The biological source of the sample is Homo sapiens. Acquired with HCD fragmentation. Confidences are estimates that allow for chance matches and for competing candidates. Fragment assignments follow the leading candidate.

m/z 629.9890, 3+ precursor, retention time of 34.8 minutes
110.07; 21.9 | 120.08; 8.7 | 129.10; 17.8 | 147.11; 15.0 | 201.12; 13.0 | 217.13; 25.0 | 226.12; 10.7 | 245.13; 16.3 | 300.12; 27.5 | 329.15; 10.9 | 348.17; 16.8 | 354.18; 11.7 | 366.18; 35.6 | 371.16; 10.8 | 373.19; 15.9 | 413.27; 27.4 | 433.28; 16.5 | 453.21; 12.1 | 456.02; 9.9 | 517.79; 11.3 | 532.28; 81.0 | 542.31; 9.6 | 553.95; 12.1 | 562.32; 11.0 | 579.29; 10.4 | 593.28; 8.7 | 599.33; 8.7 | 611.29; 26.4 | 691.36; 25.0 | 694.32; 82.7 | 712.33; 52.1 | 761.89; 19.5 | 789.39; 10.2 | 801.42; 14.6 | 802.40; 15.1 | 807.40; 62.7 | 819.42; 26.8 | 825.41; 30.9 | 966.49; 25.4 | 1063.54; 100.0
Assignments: y9+ = 1063.54, b7-H2O+ = 694.32, y9++ = 532.28, b8-H2O+ = 807.40, b7+ = 712.33, b3+ = 366.18, b8+ = 825.41, y7+ = 819.42, y8+ = 966.49, internal PF-CO = 217.13, y6+ = 691.36, H immonium = 110.07, y14++ = 761.89, y1-H2O+ = 129.10, b3-H2O+ = 348.17, y4+ = 433.28, internal PF = 245.13, internal PFQ = 373.19, y7-NH3+ = 802.40, y1+ = 147.11, y7-H2O+ = 801.42, a2+ = 201.12, b4+ = 453.21, y15+++ = 553.95, y5+ = 562.32, F immonium = 120.08, b6-H2O+ = 593.28
Interpretation: DLHSSATIPFQEEGTKK [0.99]
PTMs: none; Chemical formula: C82H130N22O29; Precursor mass error: +4.1 ppm; Protein: Connector enhancer of kinase suppressor of ras 3 (CNKSR3, Q6P9H4); Species: Homo sapiens; Order not fixed by the main ion series: D1-L2, S5-T7, G14-K16